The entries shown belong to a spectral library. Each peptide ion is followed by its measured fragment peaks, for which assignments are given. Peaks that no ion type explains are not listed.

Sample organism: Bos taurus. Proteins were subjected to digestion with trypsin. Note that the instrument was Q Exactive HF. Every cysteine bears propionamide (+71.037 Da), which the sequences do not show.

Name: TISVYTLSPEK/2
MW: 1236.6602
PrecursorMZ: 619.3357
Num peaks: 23
86.097 38 immonium L/I
102.055 3 immonium E
129.102 9 y1-H2O
130.086 3 y1-NH3
136.076 12 immonium Y
147.113 5 y1
159.113 5 SV-CO internal
173.128 3 IS-CO internal
187.108 4 SV internal
187.144 100 a2
201.123 5 IS internal
215.138 29 b2
258.146 3 y2-H2O
284.159 11 b3-H2O
302.171 4 b3
373.209 18 y3
383.230 3 b4-H2O
460.238 7 y4
573.320 5 y5
674.370 5 y6
837.429 18 y7
936.495 5 y8
1023.536 36 y9
Certainty: 99%